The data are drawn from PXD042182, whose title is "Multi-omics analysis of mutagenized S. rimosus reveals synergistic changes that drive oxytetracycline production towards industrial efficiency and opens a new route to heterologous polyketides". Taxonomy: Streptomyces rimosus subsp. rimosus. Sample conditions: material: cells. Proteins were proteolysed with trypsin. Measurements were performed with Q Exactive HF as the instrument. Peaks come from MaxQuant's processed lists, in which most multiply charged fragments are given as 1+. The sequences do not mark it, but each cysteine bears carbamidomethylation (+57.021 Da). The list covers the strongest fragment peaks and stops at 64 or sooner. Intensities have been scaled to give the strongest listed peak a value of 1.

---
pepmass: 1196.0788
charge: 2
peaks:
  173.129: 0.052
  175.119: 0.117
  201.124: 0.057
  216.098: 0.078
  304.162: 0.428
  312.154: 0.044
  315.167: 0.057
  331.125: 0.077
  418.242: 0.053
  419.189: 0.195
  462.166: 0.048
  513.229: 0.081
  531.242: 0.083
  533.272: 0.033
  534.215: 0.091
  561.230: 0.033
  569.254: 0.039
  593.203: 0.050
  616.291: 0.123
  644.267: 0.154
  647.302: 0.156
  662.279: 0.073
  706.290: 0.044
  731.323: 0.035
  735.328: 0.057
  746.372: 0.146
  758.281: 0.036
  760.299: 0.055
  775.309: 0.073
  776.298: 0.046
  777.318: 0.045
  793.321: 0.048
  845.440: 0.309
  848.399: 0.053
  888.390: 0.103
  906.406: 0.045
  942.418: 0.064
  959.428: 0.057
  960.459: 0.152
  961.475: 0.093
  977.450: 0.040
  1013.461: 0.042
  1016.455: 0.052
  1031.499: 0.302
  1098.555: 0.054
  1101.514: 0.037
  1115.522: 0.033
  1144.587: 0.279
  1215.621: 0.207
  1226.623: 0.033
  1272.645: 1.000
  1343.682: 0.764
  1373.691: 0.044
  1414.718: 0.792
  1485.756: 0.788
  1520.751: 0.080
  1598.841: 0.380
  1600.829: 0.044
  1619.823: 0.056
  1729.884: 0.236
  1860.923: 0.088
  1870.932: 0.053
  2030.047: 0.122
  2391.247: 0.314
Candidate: TVNTDMMLAAAGALADVVLDDER
How sure: 99%
Close rivals: n/a
Elemental formula: C99H167N27O37S2 | Theoretical neutral mass: 2390.1458 Da | Error: -1.1 ppm | Observed mass: 2390.143 Da
Fragment assignments: 175.119 [y1 +R]; 304.162 [y2 +E]; 419.189 [y3 +D]; 534.215 [y4 +D]; 647.302 [y5 +L]; 746.372 [y6 +V]; 845.440 [y7 +V]; 960.459 [y8 +D]; 1031.499 [y9 +A]; 1144.587 [y10 +L]; 1215.621 [y11 +A]; 1272.645 [y12 +G]; 1343.682 [y13 +A]; 1414.718 [y14 +A]; 1485.756 [y15 +A]; 1598.841 [y16 +L]; 1729.884 [y17 +M]; 1860.923 [y18 +M]; 201.124 [b2 +TV]; 315.167 [b3 +N]; 531.242 [b5 +TD]; 662.279 [b6 +M]; 793.321 [b7 +M]; 906.406 [b8 +L]; 977.450 [b9 +A]; 513.229 [b5-H2O]; 644.267 [b6-H2O]; 775.309 [b7-H2O]; 776.298 [b7-NH3]; 888.390 [b8-H2O]; 959.428 [b9-H2O]; 1101.514 [b11-H2O]; 173.129 [a2]; 216.098 [NT internal]; 331.125 [NTD internal]; 462.166 [NTDM internal]